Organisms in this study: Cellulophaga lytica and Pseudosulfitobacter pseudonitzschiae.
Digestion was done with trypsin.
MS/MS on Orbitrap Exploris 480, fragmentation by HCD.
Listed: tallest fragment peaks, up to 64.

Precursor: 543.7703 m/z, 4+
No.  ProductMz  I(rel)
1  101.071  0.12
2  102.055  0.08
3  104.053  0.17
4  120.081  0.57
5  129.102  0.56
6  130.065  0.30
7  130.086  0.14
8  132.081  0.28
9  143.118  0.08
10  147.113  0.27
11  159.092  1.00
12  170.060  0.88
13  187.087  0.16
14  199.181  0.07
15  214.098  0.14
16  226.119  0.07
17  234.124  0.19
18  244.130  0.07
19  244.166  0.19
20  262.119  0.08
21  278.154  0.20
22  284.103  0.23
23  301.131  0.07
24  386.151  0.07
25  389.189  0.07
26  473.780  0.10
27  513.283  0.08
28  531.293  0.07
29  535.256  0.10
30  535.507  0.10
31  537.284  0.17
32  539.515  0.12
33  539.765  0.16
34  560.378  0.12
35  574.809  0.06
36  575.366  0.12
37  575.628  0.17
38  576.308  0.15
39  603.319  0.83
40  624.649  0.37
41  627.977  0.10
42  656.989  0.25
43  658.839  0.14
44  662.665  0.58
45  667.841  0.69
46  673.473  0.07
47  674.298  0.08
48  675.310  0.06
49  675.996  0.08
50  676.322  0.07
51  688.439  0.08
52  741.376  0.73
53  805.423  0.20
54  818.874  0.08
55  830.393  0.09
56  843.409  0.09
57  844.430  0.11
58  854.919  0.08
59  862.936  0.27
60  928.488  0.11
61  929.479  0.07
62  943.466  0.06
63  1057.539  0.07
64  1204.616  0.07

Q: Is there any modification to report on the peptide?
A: No modification to report.

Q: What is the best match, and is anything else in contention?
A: WNFDKFEGSDRTLGLQMK
How sure: near certain

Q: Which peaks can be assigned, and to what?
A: 159.092 [Imm-W]; 603.319 [y11++]; 741.376 [y13++]; 667.841 [y12++]; 662.665 [y17+++]; 120.081 [Imm-F]; 129.102 [y1-H2O]; 624.649 [y16+++]; 147.113 [y1]; 862.936 [y15++]; 284.103 [b2-NH3]; 278.154 [y2]; 805.423 [y14++]; 234.124 [NF-CO internal]; 575.628 [y15+++]; 537.284 [y14+++]; 104.053 [Imm-M]; 539.765 [precursor-NH3++++ M+1]; 130.086 [y1-NH3]; 658.839 [y12-H2O++]; 101.071 [Imm-Q]; 539.515 [precursor-NH3++++]; 473.780 [y8++]; 102.055 [Imm-E]; 262.119 [NF internal]; 818.874 [b14-NH3++]; 674.298 [b5-NH3]; 389.189 [y3-NH3]; 244.130 [DK internal]; 301.131 [b2]; 531.293 [y9++]; 574.809 [y10++]

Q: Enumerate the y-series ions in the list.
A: y1, y2, y8, y9, y10, y11, y12, y13, y14, y15, y16 and y17.

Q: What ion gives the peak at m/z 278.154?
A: Assignment for m/z 278.154: y2, i.e. the last 2 residues (MK), charge 1+.